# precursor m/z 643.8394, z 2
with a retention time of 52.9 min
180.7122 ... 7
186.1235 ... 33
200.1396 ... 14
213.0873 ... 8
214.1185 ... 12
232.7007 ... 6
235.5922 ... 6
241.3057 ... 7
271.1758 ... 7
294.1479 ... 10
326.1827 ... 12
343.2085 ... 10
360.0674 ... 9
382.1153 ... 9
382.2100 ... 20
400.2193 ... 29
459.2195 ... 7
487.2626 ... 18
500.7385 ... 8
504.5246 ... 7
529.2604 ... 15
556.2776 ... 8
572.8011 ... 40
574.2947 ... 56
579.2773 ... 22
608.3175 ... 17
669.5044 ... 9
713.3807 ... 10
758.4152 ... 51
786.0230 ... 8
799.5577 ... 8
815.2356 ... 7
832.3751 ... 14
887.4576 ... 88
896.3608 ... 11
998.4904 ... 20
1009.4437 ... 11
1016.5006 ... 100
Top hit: AAKEELASGSPAR
Probability correct: 0.99
PTMs: none
Formula: C53H91N17O20
Calculated monoisotopic mass: 1285.6626 Da
Explained intensity: 70%
Bonds covered: 8 of 12
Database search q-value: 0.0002
Source protein: Outer membrane lipoprotein BamD-like domain-containing protein (CT0017, Q8KGF1)
Species: Chlorobaculum tepidum
Interpreted peaks: y3+ (343.2085) | y5+ (487.2626) | y6+ (574.2947) | y8+ (758.4152) | y9+ (887.4576) | y10+ (1016.5006) | y11++ (572.8011) | y12++ (608.3175) | b3+ (271.1758) | b4+ (400.2193) | b5+ (529.2604) | b7+ (713.3807) | y3-NH3+ (326.1827) | y6-H2O+ (556.2776) | y10-H2O+ (998.4904) | b4-H2O+ (382.2100) | internal AK (200.1396)

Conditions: Material from Chlorobaculum tepidum TLS was analysed. Sample conditions: material: whole cell lysate; time: 20 hours post incubation. Digest: trypsin. Precursors were fragmented using HCD.